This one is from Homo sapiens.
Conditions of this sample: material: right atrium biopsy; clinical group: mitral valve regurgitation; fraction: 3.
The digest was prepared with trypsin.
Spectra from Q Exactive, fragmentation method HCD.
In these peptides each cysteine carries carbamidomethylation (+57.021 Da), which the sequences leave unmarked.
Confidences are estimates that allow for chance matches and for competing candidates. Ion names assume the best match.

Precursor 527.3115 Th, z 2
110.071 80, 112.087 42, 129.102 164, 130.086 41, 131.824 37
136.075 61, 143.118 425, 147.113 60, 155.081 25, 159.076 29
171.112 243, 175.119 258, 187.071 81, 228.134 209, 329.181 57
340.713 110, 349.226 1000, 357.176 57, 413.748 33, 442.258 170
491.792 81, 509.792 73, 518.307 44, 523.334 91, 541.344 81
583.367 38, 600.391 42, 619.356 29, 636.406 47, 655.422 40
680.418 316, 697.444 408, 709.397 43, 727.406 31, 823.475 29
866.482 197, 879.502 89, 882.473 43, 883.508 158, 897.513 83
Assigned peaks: y1+ +R 175.119, y5+ 600.391, y6+ +P 697.444, y6++ 349.226, y7++ +E 413.748, y8+ +G 883.508, y8++ 442.258, y9++ +V 491.792, b2+ +AV 171.112, b3+ +G 228.134, b4+ +E 357.176, b9+ 879.502, y5-NH3+ 583.367, y6-NH3+ 680.418, y6-NH3++ 340.713, y8-NH3+ 866.482, a2+ 143.118, a4+ 329.181, precursor-H2O++ 518.307, internal PG 155.081, internal GE-CO 159.076, internal GE 187.071, internal PGLVR 523.334, imm(R-NH3) 112.087
Matches: {"AVGEPGLVRR": "secure"}
PTMs: none | Calculated monoisotopic mass: 1052.6091 Da | Intensity explained: 82% | Cleavages seen: 6 of 9 | Measured neutral mass: 1052.608 Da | Order not shown by the fragments: G6-R9